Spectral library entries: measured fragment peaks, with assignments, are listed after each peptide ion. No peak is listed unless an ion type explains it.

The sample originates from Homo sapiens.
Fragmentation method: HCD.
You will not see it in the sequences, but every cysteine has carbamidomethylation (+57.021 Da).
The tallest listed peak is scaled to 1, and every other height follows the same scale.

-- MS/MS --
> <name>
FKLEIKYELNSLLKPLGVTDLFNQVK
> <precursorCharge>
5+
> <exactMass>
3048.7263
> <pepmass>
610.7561
mass/charge	I	Annotation
120.082	0.44	immonium F
129.103	0.69	y1-H2O
147.114	0.10	y1
183.150	0.16	int. PL-CO
201.124	0.12	int. SL
211.145	0.09	int. PL
217.083	0.13	int. TD
243.110	0.13	int. NQ
246.182	0.08	y2
268.167	0.12	int. PLG
276.172	0.26	b2
318.181	0.08	y5²⁺
339.241	0.11	int. LKP
357.214	0.08	y3-NH3
367.236	0.14	int. PLGV
389.257	0.10	b3
390.178	0.14	int. FNQ
396.263	0.11	int. KPLG
471.258	0.09	y4-NH3
488.285	0.55	y4
583.313	0.14	int. PLGVTD
631.387	0.13	b5
635.354	1.00	y5
663.062	0.13	b17³⁺
674.869	0.08	b11-NH3²⁺
683.378	0.14	b11²⁺
739.920	0.11	b12²⁺
748.439	0.26	y6
768.111	0.08	b20³⁺
863.466	0.26	y7
964.511	0.08	y8
Reliability: high, 99%

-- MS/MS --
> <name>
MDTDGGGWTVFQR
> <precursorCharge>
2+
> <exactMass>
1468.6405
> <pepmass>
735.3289
mass/charge	I	Annotation
120.081	0.12	immonium F
158.092	0.09	y1-NH3
159.092	0.10	immonium W
175.119	0.53	y1
189.087	0.10	int. DT-CO
199.071	0.14	int. DT-H2O
217.082	0.16	int. DT
219.080	0.16	a2
247.075	0.53	b2
286.151	0.12	y2-NH3
303.177	0.23	y2
314.099	0.05	int. DTD-H2O
332.108	0.05	int. DTD
348.121	0.13	b3
433.218	0.12	y3-NH3
450.246	0.92	y3
549.315	0.44	y4
650.362	1.00	y5
836.443	0.45	y6
893.462	0.43	y7
950.483	0.49	y8
990.483	0.05	y9-NH3
1007.506	0.88	y9
1122.531	0.31	y10
1223.573	0.13	y11
Reliability: high, 99%

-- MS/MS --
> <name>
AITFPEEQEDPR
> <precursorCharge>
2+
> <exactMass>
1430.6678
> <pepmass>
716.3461
mass/charge	I	Annotation
120.081	0.08	immonium F
157.134	0.22	a2
175.120	0.08	y1
185.129	0.17	b2
227.103	0.04	int. PE
268.167	0.28	b3-H2O
272.173	1.00	y2
286.177	0.19	b3
415.237	0.05	b4-H2O
500.226	0.12	y8²⁺
728.275	0.17	int. PEEQED
902.383	0.03	y7
999.442	0.49	y8
1146.515	0.05	y9
1247.561	0.08	y10
Reliability: high, 99%

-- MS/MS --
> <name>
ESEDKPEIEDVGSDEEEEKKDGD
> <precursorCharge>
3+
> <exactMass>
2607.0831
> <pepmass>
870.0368
mass/charge	I	Annotation
102.055	0.67	a1
189.087	0.30	a2
199.072	0.56	b2-H2O
217.082	0.40	b2
227.067	0.27	int. ED-H2O
227.103	0.70	int. PE
244.129	0.66	int. DK
245.077	0.69	int. ED
328.114	0.31	b3-H2O
340.187	0.34	int. PEI
358.161	0.25	int. IED
434.189	0.75	y4
443.142	0.26	b4-H2O
461.152	0.24	b4
469.230	0.32	int. PEIE
530.726	0.28	y9-H2O²⁺
562.284	0.62	y5
584.257	0.68	int. PEIED
669.271	0.59	y12²⁺
691.327	0.44	y6
718.806	0.38	y13²⁺
797.332	0.54	b7-H2O
820.370	0.35	y7
864.033	0.27	parent-H2O³⁺
910.417	0.58	b8-H2O
928.427	0.25	b8
949.412	0.38	y8
1010.431	0.84	y18²⁺
1078.456	0.36	y9
1154.487	0.61	b10-H2O
1172.498	0.95	b10
1193.483	0.37	y10
1280.516	0.30	y11
1337.537	1.00	y12
1436.603	0.25	y13
Reliability: high, 99%

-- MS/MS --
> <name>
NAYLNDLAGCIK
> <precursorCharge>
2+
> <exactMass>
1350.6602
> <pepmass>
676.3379
mass/charge	I	Annotation
129.102	0.07	y1-H2O
130.086	0.06	y1-NH3
136.075	1.00	immonium Y
147.113	0.09	y1
158.092	0.44	a2
186.087	0.37	b2
207.113	0.04	int. AY-CO
218.059	0.03	int. GC
228.134	0.03	int. LN
235.106	0.04	int. AY
249.159	0.15	int. YL-CO
260.197	0.05	y2
277.153	0.05	int. YL
331.140	0.06	b3-H2O
332.123	0.08	b3-NH3
343.161	0.07	int. LND
349.150	0.50	b3
420.227	0.07	y3
477.248	0.27	y4
548.286	0.24	y5
661.369	0.20	y6
776.394	0.17	y7
873.412	0.04	y8-NH3
890.438	0.52	y8
1003.522	0.45	y9
1166.587	0.26	y10
Reliability: high, 99%